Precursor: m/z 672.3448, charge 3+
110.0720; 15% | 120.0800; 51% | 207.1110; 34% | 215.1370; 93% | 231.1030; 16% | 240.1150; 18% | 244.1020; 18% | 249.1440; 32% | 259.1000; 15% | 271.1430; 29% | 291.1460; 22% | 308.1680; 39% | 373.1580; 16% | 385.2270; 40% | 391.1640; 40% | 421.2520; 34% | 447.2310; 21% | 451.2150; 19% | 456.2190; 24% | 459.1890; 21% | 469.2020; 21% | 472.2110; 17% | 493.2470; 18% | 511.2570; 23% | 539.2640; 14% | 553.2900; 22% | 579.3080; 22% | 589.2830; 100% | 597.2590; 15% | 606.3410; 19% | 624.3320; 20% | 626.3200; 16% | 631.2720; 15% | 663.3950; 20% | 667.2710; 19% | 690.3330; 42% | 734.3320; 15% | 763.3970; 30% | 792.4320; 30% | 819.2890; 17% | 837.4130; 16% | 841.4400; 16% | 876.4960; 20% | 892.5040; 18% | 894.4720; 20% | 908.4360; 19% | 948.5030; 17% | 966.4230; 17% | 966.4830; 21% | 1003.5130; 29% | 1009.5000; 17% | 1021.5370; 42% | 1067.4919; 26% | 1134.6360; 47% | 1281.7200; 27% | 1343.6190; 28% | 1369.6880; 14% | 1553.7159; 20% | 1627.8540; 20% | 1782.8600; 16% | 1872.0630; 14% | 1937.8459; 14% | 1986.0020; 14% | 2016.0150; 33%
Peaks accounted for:
215.1370,y2 +PV
734.3320,y6
308.1680,b3 +AVH
421.2520,b4 +I
663.3950,b6 +IE
792.4320,b7 +E
447.2310,b8++ +T
1021.5370,b9 +Q
511.2570,b9++
1134.6360,b10 +L
1281.7200,b11 +F
1003.5130,b9-H2O
1782.8600,b15-H2O
391.1640,int(FQD)
110.0720,Imm-H
120.0800,Imm-F
Rank 1: AVHIIEETQLFQDFEPV [0.99]
PTMs: none; Elemental formula: C93H139N21O29; Precursor mass error: +3.9 ppm; Cleavages seen: 9 of 16; Neutral mass: 2014.013 Da; Residues whose order the peaks leave open: A1-H3, I5-E6, Q12-E15, P16-V17
Probable second peptide in the scan: SFYLLYYTEFTPTEKD (3+), giving y5 589.2830, b5 624.3320, y6 690.3330, y9 1067.4919

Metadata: The sample was prepared from Homo sapiens. The sample: run type: fraction series; strain: IHW09013; material: HLA-homozygous B lymphoblastoid cells; medium: RPMI with 15% fetal bovine serum and sodium pyruvate; extract: HLA-DQ-bound peptides (SPVL3 antibody affinity eluate); fraction: RP-HPLC fraction 26. The peptides were not produced by a protease digestion step. Data were collected on TripleTOF 5600.